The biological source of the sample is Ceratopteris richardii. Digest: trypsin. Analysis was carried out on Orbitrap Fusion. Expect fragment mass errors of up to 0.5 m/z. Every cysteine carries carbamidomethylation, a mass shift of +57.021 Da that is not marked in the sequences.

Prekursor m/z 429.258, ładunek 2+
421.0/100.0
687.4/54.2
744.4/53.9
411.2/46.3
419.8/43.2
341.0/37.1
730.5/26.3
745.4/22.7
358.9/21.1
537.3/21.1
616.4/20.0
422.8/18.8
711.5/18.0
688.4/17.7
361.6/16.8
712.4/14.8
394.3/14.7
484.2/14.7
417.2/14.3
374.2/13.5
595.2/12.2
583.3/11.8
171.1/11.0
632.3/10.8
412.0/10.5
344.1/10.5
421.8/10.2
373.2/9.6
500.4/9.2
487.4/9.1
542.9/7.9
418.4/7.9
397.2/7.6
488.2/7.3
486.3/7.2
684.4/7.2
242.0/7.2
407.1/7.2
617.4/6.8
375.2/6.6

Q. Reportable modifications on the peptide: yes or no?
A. The answer is no.

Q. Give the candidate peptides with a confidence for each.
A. LGAEIVQK - very high

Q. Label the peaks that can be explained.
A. 171.1 is b2+; 242.0 is b3+; 344.1 is y6++; 374.2 is y3+; 419.8 is precursor-H2O++; 421.0 is precursor-NH3++; 484.2 is b5+; 487.4 is y4+; 583.3 is b6+; 616.4 is y5+; 617.4 is y5+ isotope; 687.4 is y6+; 688.4 is y6+ isotope; 711.5 is b7+; 744.4 is y7+; 745.4 is y7+ isotope

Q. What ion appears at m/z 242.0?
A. m/z 242.0 is labelled b3+, which refers to the first 3 residues (LGA), charge 1+.

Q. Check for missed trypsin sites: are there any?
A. No, none.